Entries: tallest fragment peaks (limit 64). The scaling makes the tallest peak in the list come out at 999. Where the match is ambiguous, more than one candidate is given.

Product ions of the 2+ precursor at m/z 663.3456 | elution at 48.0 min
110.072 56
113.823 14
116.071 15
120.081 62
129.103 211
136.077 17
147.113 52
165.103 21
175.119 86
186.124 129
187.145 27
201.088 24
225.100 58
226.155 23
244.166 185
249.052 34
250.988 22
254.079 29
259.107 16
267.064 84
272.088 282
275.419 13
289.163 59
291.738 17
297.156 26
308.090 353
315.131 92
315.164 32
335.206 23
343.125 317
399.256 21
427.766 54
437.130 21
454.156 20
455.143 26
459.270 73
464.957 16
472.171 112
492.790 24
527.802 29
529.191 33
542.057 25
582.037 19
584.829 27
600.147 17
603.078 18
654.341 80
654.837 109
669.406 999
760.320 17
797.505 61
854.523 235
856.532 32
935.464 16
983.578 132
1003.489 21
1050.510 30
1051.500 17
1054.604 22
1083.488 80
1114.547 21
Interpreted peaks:
mz,ion
175.12,y1+ +R
289.16,y2+ +N
459.27,y4+ +GI
669.41,y6+ +PL
335.21,y6++
797.51,y7+ +K
399.26,y7++
854.52,y8+ +G
427.77,y8++
983.58,y9+ +E
1054.60,y10+ +A
527.80,y10++
584.83,y11++ +N
272.09,b2+ +[+27.9949]-EN
343.13,b3+ +A
472.17,b4+ +E
529.19,b5+ +G
254.08,b2-H2O+
454.16,b4-H2O+
455.14,b4-NH3+
315.13,a3+
654.34,precursor-H2O++
654.84,precursor-NH3++
186.12,internal-GK
201.09,internal-AE
226.16,internal-KP
Candidates:
1. [+27.9949]-ENAEGKPLGINR [very likely, 85%]
Modifications: formylation on the N-terminus
Share of listed intensity explained: 65%
Bonds covered: 9 of 11
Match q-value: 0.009
Precursor neutral mass: 1324.677 Da

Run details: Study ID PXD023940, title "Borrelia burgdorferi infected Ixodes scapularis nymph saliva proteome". Sample conditions: organism: Ixodes scapularis; material: saliva. Digested with trypsin. For these measurements the instrument was Q Exactive.